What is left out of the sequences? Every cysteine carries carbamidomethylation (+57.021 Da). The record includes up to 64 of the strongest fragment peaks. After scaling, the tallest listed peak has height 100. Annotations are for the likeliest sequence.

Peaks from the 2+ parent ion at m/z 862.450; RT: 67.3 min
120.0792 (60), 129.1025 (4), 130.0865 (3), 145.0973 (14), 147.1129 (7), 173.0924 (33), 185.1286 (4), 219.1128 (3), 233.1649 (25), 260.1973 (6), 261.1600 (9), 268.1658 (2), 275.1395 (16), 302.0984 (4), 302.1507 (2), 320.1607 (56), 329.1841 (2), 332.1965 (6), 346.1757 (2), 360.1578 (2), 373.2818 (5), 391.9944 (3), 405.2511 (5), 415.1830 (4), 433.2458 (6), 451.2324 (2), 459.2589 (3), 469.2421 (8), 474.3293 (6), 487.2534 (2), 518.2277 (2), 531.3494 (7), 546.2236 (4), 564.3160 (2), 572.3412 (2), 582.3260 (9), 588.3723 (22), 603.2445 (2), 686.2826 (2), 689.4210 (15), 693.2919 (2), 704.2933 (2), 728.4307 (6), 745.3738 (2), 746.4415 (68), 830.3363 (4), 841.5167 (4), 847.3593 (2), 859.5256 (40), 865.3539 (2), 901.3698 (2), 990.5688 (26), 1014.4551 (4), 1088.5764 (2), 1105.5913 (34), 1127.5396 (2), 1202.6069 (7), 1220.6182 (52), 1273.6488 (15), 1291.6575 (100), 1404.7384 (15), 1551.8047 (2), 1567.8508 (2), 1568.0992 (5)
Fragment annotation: y13 1291.6575; y8 746.4415; imm F 120.0792; b3 320.1607; y12 1220.6182; y9 859.5256; y11 1105.5913; b2 173.0924; y10 990.5688; int FI-CO 233.1649; y6 588.3723; y7 689.4210; y14 1404.7384; y13-H2O 1273.6488; a2 145.0973; int FI 261.1600; y12-H2O 1202.6069; y5 531.3494; y1 147.1129; y8-H2O 728.4307; y4 474.3293; int AFI 332.1965; b4 433.2458; y2 260.1973; a4 405.2511; y3 373.2818; int ADD 302.0984; y1-H2O 129.1025; int IADD 415.1830; y9-H2O 841.5167; int IA 185.1286; int AF 219.1128; y1-NH3 130.0865; int LGTG 329.1841; y15 1551.8047; y11-NH3 1088.5764; b3-H2O 302.1507; b8-H2O 847.3593; int DML 360.1578
Putative peptide: TAFIADDMLGTGGTLLK
Confidence in the match: 50%
Other contenders: TAFLADDMLGTGGTLLK - 50%
Mass alone cannot separate the I and L versions.
Measured neutral mass: 1722.885 Da

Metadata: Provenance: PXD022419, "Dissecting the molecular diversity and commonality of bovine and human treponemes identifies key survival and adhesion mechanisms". Protein digestion was performed with trypsin. The data come from Q Exactive.